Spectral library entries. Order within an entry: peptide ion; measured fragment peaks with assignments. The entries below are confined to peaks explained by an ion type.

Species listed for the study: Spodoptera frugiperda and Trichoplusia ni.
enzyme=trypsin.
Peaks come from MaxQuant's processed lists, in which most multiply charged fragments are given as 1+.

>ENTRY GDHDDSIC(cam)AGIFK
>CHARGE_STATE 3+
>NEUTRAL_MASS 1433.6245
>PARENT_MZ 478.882
MZ	Rel. Int.	assignment
740.285	16	b7
722.275	20	b7-18
712.292	23	a7
695.362	100	y6
678.327	7	y6-17
627.200	73	b6
609.192	36	b6-18
599.202	6	a6
540.171	12	b5
535.326	38	y5
522.155	4	b5-18
464.287	33	y4
455.151	2	int. HDDS
425.142	10	b4
407.264	5	y3
402.181	11	int. IC(cam)AG
348.183	7	y6^2+
310.114	6	b3
294.181	38	y2
289.097	26	int. C(cam)AG
276.170	5	y2-18
268.166	5	y5^2+
253.092	3	int. DH
242.149	7	int. AGI
232.075	7	int. C(cam)A
204.080	4	int. C(cam)A-28
171.112	2	int. GI
147.113	14	y1
143.118	12	int. GI-28
133.043	21	Imm-C(cam)
130.085	6	y1-17
129.103	9	y1-18
120.081	19	Imm-F
Estimated confidence: 0.99

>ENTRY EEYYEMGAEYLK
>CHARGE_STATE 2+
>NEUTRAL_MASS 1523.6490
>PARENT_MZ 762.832
MZ	Rel. Int.	assignment
1266.568	10	y10
1103.508	31	y9
940.451	45	y8
922.429	6	y8-18
811.407	35	y7
680.366	28	y6
423.262	18	y3
422.157	8	b3
404.146	7	b3-18
293.113	11	int. EY
265.120	4	int. EY-28
260.198	6	y2
259.093	41	b2
241.082	9	b2-18
231.097	25	a2
147.113	8	y1
136.076	100	Imm-Y
129.102	7	y1-18
Estimated confidence: 0.99

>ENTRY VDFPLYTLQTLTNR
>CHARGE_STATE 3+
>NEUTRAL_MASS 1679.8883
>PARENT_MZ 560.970
MZ	Rel. Int.	assignment
1109.599	24	y9
1091.578	15	y9-18
946.536	14	y8
928.527	4	y8-18
845.487	12	y7
827.467	4	y7-18
818.411	13	b7-18
732.402	79	y6
715.378	30	y6-17
714.390	10	y6-18
604.341	100	y5
503.294	36	y4
475.257	3	int. PLYT
390.210	34	y3
374.210	11	int. PLY
357.698	16	y6-18^2+
272.137	3	y2-17
265.118	3	int. YT
247.108	3	int. YT-18
242.150	9	int. LQ
215.139	4	int. TL
215.103	14	b2
211.144	17	int. PL
187.144	9	int. TL-28
187.108	12	a2
183.150	19	int. PL-28
175.119	15	y1
136.076	11	Imm-Y
120.081	31	Imm-F
Estimated confidence: 0.99